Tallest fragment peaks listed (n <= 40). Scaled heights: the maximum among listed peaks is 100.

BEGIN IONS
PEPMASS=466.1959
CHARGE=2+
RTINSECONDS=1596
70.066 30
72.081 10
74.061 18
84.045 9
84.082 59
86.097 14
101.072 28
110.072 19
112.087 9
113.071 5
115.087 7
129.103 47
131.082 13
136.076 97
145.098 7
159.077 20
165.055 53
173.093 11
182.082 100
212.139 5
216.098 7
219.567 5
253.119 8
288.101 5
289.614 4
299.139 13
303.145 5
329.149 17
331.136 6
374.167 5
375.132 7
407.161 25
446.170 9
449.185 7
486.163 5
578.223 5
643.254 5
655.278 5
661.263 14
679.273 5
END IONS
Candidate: ASQSGM[+15.9949]TAY
P(correct): 99%
Alternative assignments: none in contention
Modifications: oxidation on M6 | Chemical formula: C37H58N10O16S | Share of listed intensity explained: 44% | Backbone bonds with an ion: 5 of 8 | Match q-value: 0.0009 | Protein match: Calponin-2 (CNN2, Q99439) | Species: Homo sapiens | Neutral mass: 930.377 Da | Order not fixed by the main ion series: A1-S2, Q3-S4, G5-M6
What each peak is:
m/z 182.08: y1 +Y
m/z 253.12: y2 +A
m/z 159.08: b2 +AS
m/z 374.17: b4 +QS
m/z 578.22: b6 +GM[+15.9949]
m/z 679.27: b7 +T
m/z 661.26: b7-H2O
m/z 131.08: a2
m/z 74.06: immonium T
m/z 84.05: immonium Q-NH3
m/z 101.07: immonium Q
m/z 136.08: immonium Y

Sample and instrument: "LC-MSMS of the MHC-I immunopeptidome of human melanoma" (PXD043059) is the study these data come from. organism=Homo sapiens. Peptides analyzed as is, no protease digest. The data come from orbitrap.